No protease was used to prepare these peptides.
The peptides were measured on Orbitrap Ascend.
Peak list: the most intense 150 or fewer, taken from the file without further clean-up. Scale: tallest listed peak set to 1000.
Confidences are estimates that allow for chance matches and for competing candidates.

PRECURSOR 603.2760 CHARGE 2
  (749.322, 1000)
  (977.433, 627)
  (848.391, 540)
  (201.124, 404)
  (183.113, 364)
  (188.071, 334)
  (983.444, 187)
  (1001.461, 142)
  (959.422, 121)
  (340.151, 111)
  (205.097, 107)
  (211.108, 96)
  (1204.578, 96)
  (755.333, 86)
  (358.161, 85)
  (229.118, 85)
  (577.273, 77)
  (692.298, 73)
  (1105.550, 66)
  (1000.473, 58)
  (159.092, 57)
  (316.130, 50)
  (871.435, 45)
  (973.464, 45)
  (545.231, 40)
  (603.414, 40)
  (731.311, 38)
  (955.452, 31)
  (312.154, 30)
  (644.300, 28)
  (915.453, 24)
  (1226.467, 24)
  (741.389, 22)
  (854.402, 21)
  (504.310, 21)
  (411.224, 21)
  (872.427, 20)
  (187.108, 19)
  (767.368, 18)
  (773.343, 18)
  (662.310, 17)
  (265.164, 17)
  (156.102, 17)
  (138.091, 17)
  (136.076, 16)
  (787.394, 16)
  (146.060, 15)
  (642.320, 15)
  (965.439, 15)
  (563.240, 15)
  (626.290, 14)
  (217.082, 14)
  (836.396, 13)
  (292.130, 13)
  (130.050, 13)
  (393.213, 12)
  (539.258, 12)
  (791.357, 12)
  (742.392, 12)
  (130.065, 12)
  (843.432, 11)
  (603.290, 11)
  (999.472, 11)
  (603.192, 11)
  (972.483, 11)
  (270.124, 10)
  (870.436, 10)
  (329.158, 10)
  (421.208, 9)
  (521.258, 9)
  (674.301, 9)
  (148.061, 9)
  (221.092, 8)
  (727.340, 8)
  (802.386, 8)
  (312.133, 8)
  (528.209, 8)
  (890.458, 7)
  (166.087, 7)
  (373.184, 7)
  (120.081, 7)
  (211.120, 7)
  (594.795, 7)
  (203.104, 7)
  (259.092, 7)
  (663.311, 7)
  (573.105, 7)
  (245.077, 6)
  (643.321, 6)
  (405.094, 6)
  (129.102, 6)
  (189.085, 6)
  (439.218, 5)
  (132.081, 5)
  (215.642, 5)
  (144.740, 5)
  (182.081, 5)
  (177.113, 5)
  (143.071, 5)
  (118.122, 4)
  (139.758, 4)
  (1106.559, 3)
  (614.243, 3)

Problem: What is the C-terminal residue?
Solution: W = tryptophan.

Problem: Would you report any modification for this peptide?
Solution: No reportable modification.

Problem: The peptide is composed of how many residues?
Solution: The peptide has 10 residues.

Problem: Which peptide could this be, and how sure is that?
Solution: EVEVGDRSEW (confidence 99%)

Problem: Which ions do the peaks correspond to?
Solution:
ion	m/z
y1	205.097
y4	577.273
y5	692.298
y6	749.322
y7	848.391
y8	977.433
b2	229.118
b3	358.161
b9	1001.461
y2-H2O	316.130
y6-H2O	731.311
y8-H2O	959.422
b2-H2O	211.108
b3-H2O	340.151
b4-H2O	439.218
b7-H2O	767.368
b8-H2O	854.402
b9-H2O	983.444
a2	201.124
a9	973.464
internal SE	217.082
internal GDR	329.158
internal RSE	373.184
imm. W	159.092

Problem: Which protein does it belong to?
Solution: E3 ubiquitin-protein ligase TRIM68 (TRIM68, Q6AZZ1), residues 361 to 370.

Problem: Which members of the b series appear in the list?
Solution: b2, b3 and b9.

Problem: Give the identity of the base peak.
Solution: The peak at m/z 749.322 is the ion y6, which here means the last 6 residues (GDRSEW), charge 1+.